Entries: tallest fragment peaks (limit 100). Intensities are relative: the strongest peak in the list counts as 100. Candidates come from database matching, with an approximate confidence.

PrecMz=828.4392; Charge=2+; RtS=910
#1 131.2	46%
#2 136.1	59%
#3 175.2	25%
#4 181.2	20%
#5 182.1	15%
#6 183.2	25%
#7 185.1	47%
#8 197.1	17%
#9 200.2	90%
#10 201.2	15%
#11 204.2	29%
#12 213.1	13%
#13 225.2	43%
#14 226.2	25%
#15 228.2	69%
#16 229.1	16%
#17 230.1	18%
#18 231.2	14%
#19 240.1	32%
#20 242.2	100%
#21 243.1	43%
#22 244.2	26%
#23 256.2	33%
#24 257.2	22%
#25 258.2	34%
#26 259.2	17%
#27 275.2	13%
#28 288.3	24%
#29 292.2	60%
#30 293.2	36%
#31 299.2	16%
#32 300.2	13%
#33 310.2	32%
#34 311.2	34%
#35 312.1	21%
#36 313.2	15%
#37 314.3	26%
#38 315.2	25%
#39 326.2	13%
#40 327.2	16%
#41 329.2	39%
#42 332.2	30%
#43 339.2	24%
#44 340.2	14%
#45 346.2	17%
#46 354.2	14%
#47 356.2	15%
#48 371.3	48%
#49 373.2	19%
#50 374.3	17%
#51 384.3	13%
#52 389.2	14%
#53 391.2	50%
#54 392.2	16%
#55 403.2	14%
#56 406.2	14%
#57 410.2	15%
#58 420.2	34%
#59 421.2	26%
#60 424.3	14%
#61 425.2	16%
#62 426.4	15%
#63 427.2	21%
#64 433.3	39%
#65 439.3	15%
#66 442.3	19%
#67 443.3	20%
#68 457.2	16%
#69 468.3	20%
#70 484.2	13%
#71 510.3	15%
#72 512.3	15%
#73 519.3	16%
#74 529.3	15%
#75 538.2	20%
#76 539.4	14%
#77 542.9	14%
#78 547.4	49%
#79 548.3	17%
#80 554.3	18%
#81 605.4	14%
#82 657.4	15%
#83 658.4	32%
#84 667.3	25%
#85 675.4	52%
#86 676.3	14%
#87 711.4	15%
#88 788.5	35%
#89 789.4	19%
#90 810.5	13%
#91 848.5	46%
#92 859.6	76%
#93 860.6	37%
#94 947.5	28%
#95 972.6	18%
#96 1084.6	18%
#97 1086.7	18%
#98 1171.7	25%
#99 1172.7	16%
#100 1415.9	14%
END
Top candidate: IQEAQNIAIQNTQGK (prob. 0.99)
Modified residues: none | Formula: C69H118N22O25 | Calculated mass: 1654.8638 Da | Mass error: -0.0 ppm | Intensity explained: 30% | Backbone bonds with an ion: 12 of 14 | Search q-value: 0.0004 | Protein: Hexamerin 110 (Hex110, A0A7M6UMR7) | Residues: 172-186 | Taxon: Apis mellifera | Measured neutral mass: 1654.864 Da
Peak assignments: 204.2 = y2+; 332.2 = y3+; 433.3 = y4+; 547.4 = y5+; 675.4 = y6+; 788.5 = y7+; 859.6 = y8+; 972.6 = y9+; 1086.7 = y10+; 242.2 = b2+; 371.3 = b3+; 442.3 = b4+; 314.3 = y3-H2O+; 657.4 = y6-H2O+; 658.4 = y6-NH3+; 225.2 = b2-NH3+; 354.2 = b3-NH3+; 424.3 = b4-H2O+; 425.2 = b4-NH3+; 667.3 = b6-NH3+; 548.3 = y5+ isotope; 676.3 = y6+ isotope; 789.4 = y7+ isotope; 860.6 = y8+ isotope

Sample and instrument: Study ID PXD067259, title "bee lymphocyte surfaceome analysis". The sample was prepared from Apis mellifera. Sample conditions: material: hemocytes; extract: cell-surface tryptic shaving peptides. Enzyme: trypsin. How were the spectra acquired? On Orbitrap Exploris 240, using HCD. Fragment m/z values are accurate only to about 0.5.